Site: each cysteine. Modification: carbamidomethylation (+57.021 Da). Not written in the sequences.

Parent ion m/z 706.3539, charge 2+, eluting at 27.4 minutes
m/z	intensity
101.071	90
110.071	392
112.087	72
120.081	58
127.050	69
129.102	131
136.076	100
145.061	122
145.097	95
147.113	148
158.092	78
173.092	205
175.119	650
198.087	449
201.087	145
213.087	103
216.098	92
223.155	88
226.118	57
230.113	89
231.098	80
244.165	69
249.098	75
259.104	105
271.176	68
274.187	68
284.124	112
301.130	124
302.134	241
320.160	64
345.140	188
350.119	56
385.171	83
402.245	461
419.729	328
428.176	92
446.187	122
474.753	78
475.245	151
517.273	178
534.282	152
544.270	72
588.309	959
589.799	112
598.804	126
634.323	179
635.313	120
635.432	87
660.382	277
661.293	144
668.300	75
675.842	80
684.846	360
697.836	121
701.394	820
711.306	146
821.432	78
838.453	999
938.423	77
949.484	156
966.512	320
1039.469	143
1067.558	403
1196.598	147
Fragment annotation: 175.119 [y1 +R], 274.187 [y2 +V], 402.245 [y3 +Q], 517.273 [y4 +D], 588.309 [y5 +A], 701.394 [y6 +I], 838.453 [y7 +H], 419.729 [y7^2+], 966.512 [y8 +Q], 1067.558 [y9 +T], 534.282 [y9^2+], 1196.598 [y10 +E], 598.804 [y10^2+], 634.323 [y11^2+ +A], 145.061 [b1 +(+43.01)-T], 216.098 [b2 +A], 345.140 [b3 +E], 446.187 [b4 +T], 711.306 [b6 +QH], 158.092 [y1-NH3], 821.432 [y7-NH3], 949.484 [y8-NH3], 474.753 [y8-H2O^2+], 475.245 [y8-NH3^2+], 589.799 [y10-H2O^2+], 198.087 [b2-H2O], 428.176 [b4-H2O], 697.836 [prec-NH3^2+], 173.092 [int AE-CO], 201.087 [int AE], 213.087 [int ET-H2O], 230.113 [int TQ], 231.098 [int ET], 284.124 [int AET-H2O], 302.134 [int AET], 101.071 [Imm-Q], 110.071 [Imm-H], 112.087 [Imm-R-NH3]
Candidates, best first:
  (+43.01)-TAETQHIADQVR (prob. 99%)
Formula: C57H94N20O22
Share of listed intensity explained: 77%
Bond coverage: 11 of 11
Stretches of unproven order: none

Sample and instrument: This sample is of Homo sapiens origin. Fragmented by HCD.